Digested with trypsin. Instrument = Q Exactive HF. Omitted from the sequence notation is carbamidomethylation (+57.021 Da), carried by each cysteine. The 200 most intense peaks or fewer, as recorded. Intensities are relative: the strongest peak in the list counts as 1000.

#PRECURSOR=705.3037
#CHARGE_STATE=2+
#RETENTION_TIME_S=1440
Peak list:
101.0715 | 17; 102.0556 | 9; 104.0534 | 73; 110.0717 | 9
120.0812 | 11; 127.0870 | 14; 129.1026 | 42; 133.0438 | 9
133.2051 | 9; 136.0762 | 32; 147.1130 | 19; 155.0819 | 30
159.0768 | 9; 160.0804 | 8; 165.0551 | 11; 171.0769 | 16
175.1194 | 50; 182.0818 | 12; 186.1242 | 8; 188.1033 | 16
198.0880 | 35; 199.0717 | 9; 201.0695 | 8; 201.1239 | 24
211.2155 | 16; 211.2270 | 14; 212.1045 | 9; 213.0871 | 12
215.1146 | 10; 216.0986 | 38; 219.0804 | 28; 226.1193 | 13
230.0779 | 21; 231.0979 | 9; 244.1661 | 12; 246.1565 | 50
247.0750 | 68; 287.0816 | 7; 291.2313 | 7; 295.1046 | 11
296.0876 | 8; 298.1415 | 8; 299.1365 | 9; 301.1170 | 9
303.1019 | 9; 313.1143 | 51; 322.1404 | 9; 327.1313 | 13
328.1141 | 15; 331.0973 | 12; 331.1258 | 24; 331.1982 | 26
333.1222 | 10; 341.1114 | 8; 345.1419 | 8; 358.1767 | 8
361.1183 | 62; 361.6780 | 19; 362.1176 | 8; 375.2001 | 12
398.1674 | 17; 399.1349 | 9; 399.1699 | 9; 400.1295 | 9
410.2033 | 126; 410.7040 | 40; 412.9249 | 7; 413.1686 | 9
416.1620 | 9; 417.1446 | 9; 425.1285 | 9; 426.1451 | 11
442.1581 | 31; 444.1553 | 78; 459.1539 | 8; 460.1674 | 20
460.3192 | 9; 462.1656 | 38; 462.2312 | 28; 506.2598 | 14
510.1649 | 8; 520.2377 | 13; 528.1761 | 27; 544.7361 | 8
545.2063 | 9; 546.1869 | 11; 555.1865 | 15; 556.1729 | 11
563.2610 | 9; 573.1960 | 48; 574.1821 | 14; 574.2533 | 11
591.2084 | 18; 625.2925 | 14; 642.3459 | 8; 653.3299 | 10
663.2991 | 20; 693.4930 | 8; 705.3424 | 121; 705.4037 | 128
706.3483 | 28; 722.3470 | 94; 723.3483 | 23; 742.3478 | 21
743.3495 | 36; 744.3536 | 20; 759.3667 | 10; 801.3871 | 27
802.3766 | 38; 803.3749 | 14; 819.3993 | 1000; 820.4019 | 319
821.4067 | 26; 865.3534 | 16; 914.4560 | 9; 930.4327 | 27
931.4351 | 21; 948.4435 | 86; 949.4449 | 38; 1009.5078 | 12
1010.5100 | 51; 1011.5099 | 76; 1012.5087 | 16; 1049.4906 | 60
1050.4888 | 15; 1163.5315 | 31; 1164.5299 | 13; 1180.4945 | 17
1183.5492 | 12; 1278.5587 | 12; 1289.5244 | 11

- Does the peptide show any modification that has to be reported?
  The answer is no.

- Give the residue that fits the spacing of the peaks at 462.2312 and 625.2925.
  Taking the difference yields 163.0613, in agreement with tyrosine (Y), residue mass 163.0633.

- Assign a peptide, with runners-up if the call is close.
  MDNTEPPYSEAR
Confidence in the match: secure

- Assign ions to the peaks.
  m/z 175.1194: y1
m/z 246.1565: y2
m/z 375.2001: y3
m/z 462.2312: y4
m/z 625.2925: y5
m/z 722.3470: y6
m/z 361.6780: y6(2+)
m/z 819.3993: y7
m/z 410.2033: y7(2+)
m/z 948.4435: y8
m/z 1049.4906: y9
m/z 1163.5315: y10
m/z 1278.5587: y11
m/z 247.0750: b2
m/z 361.1183: b3
m/z 462.1656: b4
m/z 591.2084: b5
m/z 358.1767: y3-NH3
m/z 801.3871: y7-H2O
m/z 802.3766: y7-NH3
m/z 930.4327: y8-H2O
m/z 444.1553: b4-H2O
m/z 573.1960: b5-H2O
m/z 574.1821: b5-NH3
m/z 219.0804: a2
m/z 333.1222: a3
m/z 188.1033: internal-NT-CO
m/z 198.0880: internal-NT-H2O
m/z 213.0871: internal-TE-H2O
m/z 216.0986: internal-NT
m/z 230.0779: internal-DN
m/z 231.0979: internal-TE
m/z 313.1143: internal-DNT-H2O
m/z 327.1313: internal-NTE-H2O
m/z 331.1258: internal-DNT
m/z 345.1419: internal-NTE
m/z 460.1674: internal-DNTE
m/z 574.2533: internal-PPYSE
m/z 102.0556: imm. E
m/z 104.0534: imm. M
m/z 136.0762: imm. Y
m/z 410.7040: y7(2+) M+1
m/z 723.3483: y6 M+1
m/z 803.3749: y7-NH3 M+1
m/z 820.4019: y7 M+1
m/z 821.4067: y7 M+2
m/z 931.4351: y8-H2O M+1
m/z 949.4449: y8 M+1
m/z 1050.4888: y9 M+1
m/z 1164.5299: y10 M+1

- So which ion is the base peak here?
  m/z 819.3993 corresponds to y7, i.e. the last 7 residues (PPYSEAR), charge 1+.

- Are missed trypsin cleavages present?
  No site was missed.

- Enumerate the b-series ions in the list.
  b2, b3, b4 and b5.

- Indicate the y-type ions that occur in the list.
  y1, y2, y3, y4, y5, y6, y7, y8, y9, y10 and y11.